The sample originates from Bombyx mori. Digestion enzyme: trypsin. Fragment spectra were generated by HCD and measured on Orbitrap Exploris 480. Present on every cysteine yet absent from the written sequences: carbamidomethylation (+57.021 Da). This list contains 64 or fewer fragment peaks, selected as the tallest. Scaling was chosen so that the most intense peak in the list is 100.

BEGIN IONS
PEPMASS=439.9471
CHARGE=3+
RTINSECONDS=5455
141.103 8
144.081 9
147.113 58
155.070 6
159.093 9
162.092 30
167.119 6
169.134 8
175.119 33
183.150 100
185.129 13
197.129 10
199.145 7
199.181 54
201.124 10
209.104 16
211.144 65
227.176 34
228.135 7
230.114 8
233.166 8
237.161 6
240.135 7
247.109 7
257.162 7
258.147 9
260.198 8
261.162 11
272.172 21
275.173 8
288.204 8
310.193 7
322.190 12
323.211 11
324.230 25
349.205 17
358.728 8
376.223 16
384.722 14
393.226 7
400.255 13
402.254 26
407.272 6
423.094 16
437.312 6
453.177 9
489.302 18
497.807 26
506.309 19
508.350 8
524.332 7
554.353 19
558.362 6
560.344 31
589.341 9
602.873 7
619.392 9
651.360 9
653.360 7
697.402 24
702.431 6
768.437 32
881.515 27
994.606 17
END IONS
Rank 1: LPLLLAHALTQK
Estimated confidence: 99%
Alternatives: none found
Theoretical neutral mass: 1316.8180 Da
Mass error: +1.1 ppm
Cleavages seen: 11 of 11
Observed mass: 1316.819 Da
Fragment assignments:
| m/z | ion |
|---|---|
| 147.11 | y1 |
| 183.15 | a2 |
| 185.13 | LA internal |
| 199.18 | LL-CO internal |
| 209.10 | AH internal |
| 211.14 | b2 |
| 227.18 | LL internal |
| 230.11 | TQ internal |
| 257.16 | y2-H2O |
| 258.15 | y2-NH3 |
| 275.17 | y2 |
| 322.19 | LAH internal |
| 324.23 | b3 |
| 349.21 | y6++ |
| 376.22 | y3 |
| 384.72 | y7++ |
| 393.23 | LAHA internal |
| 402.25 | y11+++ |
| 437.31 | b4 |
| 489.30 | y4 |
| 497.81 | y9++ |
| 508.35 | PLLLA internal |
| 554.35 | y10++ |
| 560.34 | y5 |
| 602.87 | y11++ |
| 697.40 | y6 |
| 768.44 | y7 |
| 881.52 | y8 |
| 994.61 | y9 |